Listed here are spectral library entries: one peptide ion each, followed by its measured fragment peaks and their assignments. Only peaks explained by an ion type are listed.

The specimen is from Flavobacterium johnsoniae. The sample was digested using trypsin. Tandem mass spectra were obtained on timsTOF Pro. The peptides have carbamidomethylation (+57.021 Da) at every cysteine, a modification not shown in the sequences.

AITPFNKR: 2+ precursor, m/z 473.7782
322.684,"366" (y5-NH3^2);
372.715,"259" (y6-H2O^2);
417.257,"259" (y3);
464.773,"304" (p-H2O^2);
564.327,"1741" (y4);
644.359,"542" (y5-NH3);
661.378,"10000" (y5);
762.428,"6118" (y6)
Probability correct: 98%

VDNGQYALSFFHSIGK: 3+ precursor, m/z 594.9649
215.099,"4022" (b2);
368.155,"1613" (b4-H2O);
463.196,"2136" (NGQY internal);
518.289,"2772" (y9^2);
523.296,"1796" (y5-H2O);
541.307,"2159" (y5);
544.798,"1932" (y10-H2O^2);
553.803,"2409" (y10^2);
635.343,"1909" (y11^2);
688.376,"2637" (y6);
784.911,"1727" (y14^2);
835.446,"1727" (y7);
836.449,"1863" (y7+i);
922.483,"10000" (y8);
1269.661,"4068" (y11);
1683.808,"4977" (y15)
Probability correct: 99%

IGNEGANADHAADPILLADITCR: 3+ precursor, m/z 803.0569
335.152,"567" (y2);
436.195,"1036" (y3);
481.258,"657" (y8^2);
549.278,"456" (y4);
586.324,"2056" (y10^2);
664.308,"2311" (y5);
735.347,"5000" (y6);
842.365,"414" (b9);
848.430,"3826" (y7);
872.439,"818" (b18^2);
961.511,"2333" (y8);
1121.504,"525" (b12);
1236.530,"3931" (b13);
1333.573,"1245" (b14);
1446.662,"5323" (b15);
1559.742,"3953" (b16);
1672.832,"1467" (b17);
1993.974,"1514" (y19);
2294.076,"1714" (y22);
2407.162,"10000" (p)
Probability correct: 99%